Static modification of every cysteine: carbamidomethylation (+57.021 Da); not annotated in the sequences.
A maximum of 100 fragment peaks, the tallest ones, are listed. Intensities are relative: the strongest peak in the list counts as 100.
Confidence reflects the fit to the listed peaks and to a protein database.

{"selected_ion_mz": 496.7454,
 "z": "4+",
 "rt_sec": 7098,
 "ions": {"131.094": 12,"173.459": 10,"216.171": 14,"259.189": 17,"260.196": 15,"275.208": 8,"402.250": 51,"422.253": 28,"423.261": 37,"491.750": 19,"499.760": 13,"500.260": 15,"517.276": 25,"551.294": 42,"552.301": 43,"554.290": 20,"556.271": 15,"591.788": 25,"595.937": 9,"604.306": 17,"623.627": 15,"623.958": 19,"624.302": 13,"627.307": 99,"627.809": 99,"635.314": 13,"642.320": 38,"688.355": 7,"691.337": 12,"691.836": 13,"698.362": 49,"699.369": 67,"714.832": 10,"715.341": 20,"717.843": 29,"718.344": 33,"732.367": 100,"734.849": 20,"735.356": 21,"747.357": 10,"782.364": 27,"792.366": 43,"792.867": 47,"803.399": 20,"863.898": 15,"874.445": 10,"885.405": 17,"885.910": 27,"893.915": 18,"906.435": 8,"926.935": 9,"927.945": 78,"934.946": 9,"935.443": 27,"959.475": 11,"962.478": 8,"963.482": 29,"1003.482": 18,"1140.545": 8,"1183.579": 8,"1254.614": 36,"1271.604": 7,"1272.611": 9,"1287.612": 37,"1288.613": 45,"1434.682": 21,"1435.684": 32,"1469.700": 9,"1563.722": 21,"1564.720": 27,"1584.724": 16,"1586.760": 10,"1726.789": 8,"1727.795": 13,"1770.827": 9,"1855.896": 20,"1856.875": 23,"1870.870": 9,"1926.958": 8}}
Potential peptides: {"VVWDSQAAEHFFEYKK": 0.99}
Chemical formula: C94H130N22O26
Theoretical neutral mass: 1982.9527 Da
Matched intensity: 80%
Bonds covered: 15 of 15
From protein: Chitinase domain-containing protein 1 (Chid1, Q922Q9)
Observed mass: 1982.952 Da
Order not shown by the fragments: none
Identified fragments: 732.37 c6; 627.81 z10^2+ isotope; 627.31 z10^2+; 927.95 c15^2+; 699.37 z5+H; 402.25 c3; 698.36 z5; 792.87 z13^2+ isotope; 1288.61 c11 isotope; 552.30 z4+H; 792.37 z13^2+; 551.29 z4; 423.26 z3+H; 1287.61 c11; 1254.61 z10+H; 718.34 c12^2+ isotope; 1435.68 c12 isotope; 717.84 c12^2+; 422.25 z3; 885.91 z14^2+ isotope; 1564.72 c13 isotope; 782.36 c13^2+; 517.28 c4; 591.79 z9^2+; 1434.68 c12; 1563.72 c13; 735.36 z12^2+ isotope; 734.85 z12^2+; 803.40 c7; 623.96 z15^3+ isotope; 491.75 z7^2+; 1003.48 c9; 885.41 z14^2+; 259.19 z2; 604.31 c5; 1584.72 z13+H; 260.20 z2+H; 863.90 c14^2+; 623.63 z15^3+; 556.27 z8^2+; 216.17 c2; 1727.80 c14 isotope; 691.84 z11^2+ isotope; 131.09 z1; 691.34 z11^2+; 874.45 c8; 1469.70 z12+H; 934.95 z15^2+; 1726.79 c14; 1183.58 z9+H; 275.21 y2; 1140.55 c10

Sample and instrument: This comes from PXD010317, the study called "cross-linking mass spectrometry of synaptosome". This one is from Mus musculus. Conditions of this sample: run type: fraction series; strain: C57BL/6; material: hippocampus; extract: synaptosome fraction; treatment: DSSO cross-linking; fraction: SCX fraction 19. The proteins had been digested by trypsin. Which instrument and fragmentation? LTQ Orbitrap Elite and ETD.